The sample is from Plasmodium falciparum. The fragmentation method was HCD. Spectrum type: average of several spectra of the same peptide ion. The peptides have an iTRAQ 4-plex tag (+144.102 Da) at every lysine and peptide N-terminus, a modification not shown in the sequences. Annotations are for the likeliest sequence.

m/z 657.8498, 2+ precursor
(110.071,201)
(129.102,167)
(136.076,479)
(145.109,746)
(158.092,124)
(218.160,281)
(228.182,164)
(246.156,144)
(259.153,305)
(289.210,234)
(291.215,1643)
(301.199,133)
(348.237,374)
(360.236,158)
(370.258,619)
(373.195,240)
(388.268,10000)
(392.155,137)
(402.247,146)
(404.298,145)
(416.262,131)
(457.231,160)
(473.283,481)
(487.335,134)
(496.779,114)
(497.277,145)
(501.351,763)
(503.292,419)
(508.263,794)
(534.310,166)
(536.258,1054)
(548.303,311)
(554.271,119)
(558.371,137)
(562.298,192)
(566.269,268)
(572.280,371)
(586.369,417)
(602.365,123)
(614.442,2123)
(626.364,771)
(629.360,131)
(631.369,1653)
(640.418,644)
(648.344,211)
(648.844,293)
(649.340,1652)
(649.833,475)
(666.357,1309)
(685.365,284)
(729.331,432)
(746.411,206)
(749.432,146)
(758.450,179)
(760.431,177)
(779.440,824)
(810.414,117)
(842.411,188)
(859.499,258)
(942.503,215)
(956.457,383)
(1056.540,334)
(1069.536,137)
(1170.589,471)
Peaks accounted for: 136.076 immonium Y | 145.109 cleaved tag | 158.092 y1-NH3 | 259.153 b1 | 373.195 b2 | 416.262 y3 | 503.292 y4 | 508.263 a3 | 536.258 b3 | 648.344 y5-H2O | 648.844 precursor-H2O++ | 649.340 b4 | 666.357 y5 | 779.440 y6 | 942.503 y7 | 1056.540 y8
Candidates, best first: {"NNYIYSQIR": "confident"}
Modifications: only the fixed ones | Explained intensity: 25% | Backbone bonds with an ion: 6 of 8 | Order not shown by the fragments: Q7-R9